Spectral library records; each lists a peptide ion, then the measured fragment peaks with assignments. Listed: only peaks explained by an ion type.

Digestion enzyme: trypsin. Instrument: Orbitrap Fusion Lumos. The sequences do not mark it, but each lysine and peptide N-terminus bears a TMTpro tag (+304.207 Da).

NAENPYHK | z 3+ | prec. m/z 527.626
110.07 ... 22 H immonium
294.69 ... 44 y2^2
305.21 ... 17 intact tag
376.23 ... 10 y3^2
424.75 ... 14 y4^2
451.32 ... 77 y1
588.38 ... 80 y2
591.34 ... 7 a3
619.34 ... 61 b3
705.38 ... 13 a4
716.36 ... 7 b4-NH3
733.38 ... 100 b4
751.44 ... 13 y3
848.49 ... 20 y4
965.50 ... 8 a6
993.50 ... 12 b6
Confidence in the match: probable, 95%

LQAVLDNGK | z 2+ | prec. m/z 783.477
305.21 ... 54 intact tag
390.30 ... 22 a1
418.30 ... 100 b1
451.32 ... 38 y1
508.34 ... 30 y2
546.36 ... 74 b2
617.39 ... 89 b3
622.38 ... 91 y3
688.47 ... 17 a4
716.46 ... 100 b4
737.41 ... 52 y4
774.96 ... 38 prec-NH3^2
829.55 ... 40 b5
850.49 ... 73 y5
944.57 ... 57 b6
949.56 ... 31 y6
1020.60 ... 29 y7
1058.62 ... 15 b7
1148.66 ... 37 y8
Confidence in the match: confident, 99%

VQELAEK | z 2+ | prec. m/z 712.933
305.21 ... 46 intact tag
376.29 ... 32 a1
404.28 ... 100 b1
451.32 ... 68 y1
532.34 ... 24 b2
580.36 ... 38 y2
651.40 ... 39 y3
661.38 ... 62 b3
764.48 ... 30 y4
774.46 ... 41 b4
845.50 ... 39 b5
893.53 ... 17 y5
974.55 ... 37 b6
1021.59 ... 23 y6
Confidence in the match: confident, 99%

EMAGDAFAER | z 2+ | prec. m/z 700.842
175.12 ... 24 y1
305.21 ... 21 intact tag
358.17 ... 9 y3-NH3
434.26 ... 18 b1
522.27 ... 8 y4
593.30 ... 100 y5
636.34 ... 8 b3
808.38 ... 41 b5
836.39 ... 8 y8
879.42 ... 28 b6
967.42 ... 29 y9
1026.49 ... 10 b7
Confidence in the match: confident, 99%

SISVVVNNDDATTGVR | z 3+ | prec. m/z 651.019
214.12 ... 9 int. VN
305.21 ... 18 intact tag
314.18 ... 8 y3-NH3
392.25 ... 10 b1
432.26 ... 13 y4
505.33 ... 12 b2
533.30 ... 16 y5
574.35 ... 34 b3-H2O
592.36 ... 60 b3
604.34 ... 32 y6
663.44 ... 13 a4
673.42 ... 26 b4-H2O
691.43 ... 100 b4
719.37 ... 33 y7
790.50 ... 57 b5
834.39 ... 22 y8
889.57 ... 10 b6
948.43 ... 28 y9
1045.45 ... 23 y10-NH3
1062.48 ... 35 y10
1144.52 ... 9 y11-NH3
1161.55 ... 19 y11
Confidence in the match: confident, 99%

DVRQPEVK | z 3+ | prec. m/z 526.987
305.21 ... 6 intact tag
338.21 ... 14 b3^2
393.73 ... 5 b4-NH3^2
402.24 ... 6 b4^2
420.24 ... 60 b1
451.32 ... 19 y1
515.28 ... 11 b6^2
519.31 ... 6 b2
550.39 ... 16 y2
580.36 ... 100 y7^2
658.38 ... 10 b3-NH3
776.48 ... 18 y4
786.44 ... 10 b4-NH3
Confidence in the match: confident, 99%